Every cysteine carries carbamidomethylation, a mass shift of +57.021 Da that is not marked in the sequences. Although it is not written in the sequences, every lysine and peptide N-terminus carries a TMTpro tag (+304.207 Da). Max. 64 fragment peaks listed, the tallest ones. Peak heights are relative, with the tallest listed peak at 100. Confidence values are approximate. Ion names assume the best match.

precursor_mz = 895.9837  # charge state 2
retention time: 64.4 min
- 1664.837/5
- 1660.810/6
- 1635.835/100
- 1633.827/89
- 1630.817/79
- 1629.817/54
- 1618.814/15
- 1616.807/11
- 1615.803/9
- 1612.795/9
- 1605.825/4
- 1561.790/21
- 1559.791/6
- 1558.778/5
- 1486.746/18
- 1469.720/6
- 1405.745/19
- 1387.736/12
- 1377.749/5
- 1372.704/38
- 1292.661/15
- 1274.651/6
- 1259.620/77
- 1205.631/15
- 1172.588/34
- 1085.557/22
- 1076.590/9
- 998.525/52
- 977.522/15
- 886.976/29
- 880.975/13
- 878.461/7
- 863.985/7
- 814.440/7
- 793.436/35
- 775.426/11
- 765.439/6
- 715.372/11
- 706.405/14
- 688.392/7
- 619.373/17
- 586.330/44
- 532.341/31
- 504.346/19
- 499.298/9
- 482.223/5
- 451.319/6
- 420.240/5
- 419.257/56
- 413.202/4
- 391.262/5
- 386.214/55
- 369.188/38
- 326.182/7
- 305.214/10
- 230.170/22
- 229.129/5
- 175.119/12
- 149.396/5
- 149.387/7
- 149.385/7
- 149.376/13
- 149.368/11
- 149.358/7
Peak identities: 1259.62 is y13; 419.26 is b1; 386.21 is y4; 998.53 is y10; 586.33 is y6; 369.19 is y4-NH3; 1372.70 is y14; 793.44 is b5; 1172.59 is y12; 532.34 is b2; 886.98 is precursor-H2O^2+; 1085.56 is y11; 1405.75 is b11; 504.35 is a2; 619.37 is b3; 1292.66 is b10; 977.52 is b7; 1205.63 is b9; 706.41 is b4; 1387.74 is b11-H2O; 175.12 is y1; 715.37 is y7; 775.43 is b5-H2O; 305.21 is tag ion; 499.30 is y5; 1076.59 is b8; 688.39 is b4-H2O; 814.44 is y8; 765.44 is a5; 1274.65 is b10-H2O; 391.26 is a1; 1377.75 is a11; 413.20 is PSVE internal
Peptide candidates: {"NISSSPSVESLPGGR": "99%"}
Modified residues: only the fixed ones | Protein: TBC1 domain family member 5 (TBC1D5, Q92609) | Order taken from the database: P6-S7, P12-G14

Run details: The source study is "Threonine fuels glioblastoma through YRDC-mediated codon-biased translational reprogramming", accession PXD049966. The origin of the sample is Homo sapiens. The study asks how threonine and the tRNA t6A-modifying enzyme YRDC support elevated translation in glioblastoma stem cells. Proteomes of patient-derived glioblastoma stem cells grown in control or threonine-altered medium were compared using multiplexed TMTpro labelling. The sample: strain: GSC456; material: glioblastoma stem cells; health: glioblastoma; fraction: 04. Protease: trypsin. Data were collected with HCD fragmentation on Orbitrap Fusion Lumos.